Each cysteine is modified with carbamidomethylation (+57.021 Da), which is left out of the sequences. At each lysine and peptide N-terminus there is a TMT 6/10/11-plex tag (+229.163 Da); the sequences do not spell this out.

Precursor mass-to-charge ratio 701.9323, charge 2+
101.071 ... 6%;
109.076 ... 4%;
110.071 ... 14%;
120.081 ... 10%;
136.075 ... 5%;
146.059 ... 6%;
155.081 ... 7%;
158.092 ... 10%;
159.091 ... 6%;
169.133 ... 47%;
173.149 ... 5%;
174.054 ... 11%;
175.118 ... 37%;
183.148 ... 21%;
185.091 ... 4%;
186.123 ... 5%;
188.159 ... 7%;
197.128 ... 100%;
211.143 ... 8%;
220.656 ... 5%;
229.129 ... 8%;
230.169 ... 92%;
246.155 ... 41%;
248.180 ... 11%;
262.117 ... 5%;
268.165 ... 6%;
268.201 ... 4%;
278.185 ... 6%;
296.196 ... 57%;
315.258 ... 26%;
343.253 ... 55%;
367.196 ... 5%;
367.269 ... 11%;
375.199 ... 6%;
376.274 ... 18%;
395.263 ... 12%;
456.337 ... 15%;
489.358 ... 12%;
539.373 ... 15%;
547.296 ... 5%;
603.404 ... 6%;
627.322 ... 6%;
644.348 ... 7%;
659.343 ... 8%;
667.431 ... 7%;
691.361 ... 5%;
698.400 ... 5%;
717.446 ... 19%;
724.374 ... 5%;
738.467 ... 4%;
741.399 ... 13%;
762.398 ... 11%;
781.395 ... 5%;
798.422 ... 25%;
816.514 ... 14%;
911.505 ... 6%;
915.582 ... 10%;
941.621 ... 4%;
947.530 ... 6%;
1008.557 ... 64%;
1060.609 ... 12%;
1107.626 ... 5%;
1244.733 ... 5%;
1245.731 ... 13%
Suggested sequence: ILFNVVLEAR 99%
Modifications: only the fixed ones | Molecular formula: C63[13C]4H112N15[15N]O16 | Mass error: -3.3 ppm | From protein: Protein polybromo-1 (Pbrm1, Q8BSQ9) | Protein's organism: Mus musculus | Order not shown by the fragments: none
Peak identities:
101.071 ... 6% = n/a;
109.076 ... 4% = n/a;
110.071 ... 14% = n/a;
120.081 ... 10% = immonium F;
136.075 ... 5% = n/a;
146.059 ... 6% = n/a;
155.081 ... 7% = n/a;
158.092 ... 10% = y1-NH3;
159.091 ... 6% = n/a;
169.133 ... 47% = n/a;
173.149 ... 5% = n/a;
174.054 ... 11% = n/a;
175.118 ... 37% = y1;
183.148 ... 21% = n/a;
185.091 ... 4% = n/a;
186.123 ... 5% = n/a;
188.159 ... 7% = n/a;
197.128 ... 100% = n/a;
211.143 ... 8% = n/a;
220.656 ... 5% = n/a;
229.129 ... 8% = y2-NH3;
230.169 ... 92% = whole tag;
246.155 ... 41% = y2;
248.180 ... 11% = n/a;
262.117 ... 5% = n/a;
268.165 ... 6% = n/a;
268.201 ... 4% = n/a;
278.185 ... 6% = n/a;
296.196 ... 57% = n/a;
315.258 ... 26% = a1;
343.253 ... 55% = b1;
367.196 ... 5% = n/a;
367.269 ... 11% = n/a;
375.199 ... 6% = y3;
376.274 ... 18% = n/a;
395.263 ... 12% = n/a;
456.337 ... 15% = b2;
489.358 ... 12% = n/a;
539.373 ... 15% = n/a;
547.296 ... 5% = n/a;
603.404 ... 6% = b3;
627.322 ... 6% = n/a;
644.348 ... 7% = n/a;
659.343 ... 8% = n/a;
667.431 ... 7% = n/a;
691.361 ... 5% = n/a;
698.400 ... 5% = n/a;
717.446 ... 19% = b4;
724.374 ... 5% = n/a;
738.467 ... 4% = n/a;
741.399 ... 13% = n/a;
762.398 ... 11% = n/a;
781.395 ... 5% = n/a;
798.422 ... 25% = n/a;
816.514 ... 14% = b5;
911.505 ... 6% = n/a;
915.582 ... 10% = b6;
941.621 ... 4% = n/a;
947.530 ... 6% = y8;
1008.557 ... 64% = n/a;
1060.609 ... 12% = y9;
1107.626 ... 5% = n/a;
1244.733 ... 5% = n/a;
1245.731 ... 13% = n/a

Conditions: Organism(s): Mus musculus. Affinity purification of biotin-tagged PI3K p110δ from primary mouse CD4+ T cells, compared with control purifications from BirA-only mice, identifies the p110δ interactome. Purifications from unstimulated and TCR-stimulated cells were compared, and the interactome of naïve CD4+ T cells was compared with that of IL-2-expanded T cell blasts. Three independent experiments were TMT10plex-labelled and pooled. Sample conditions: material: CD4+ T cell blasts; extract: streptavidin affinity purification; mixed: p110δ-AviTag vs control pull-down, unstimulated vs TCR-stimulated. The protein sample was treated with trypsin for digestion. Spectra were acquired by HCD fragmentation; the instrument was Q Exactive Plus.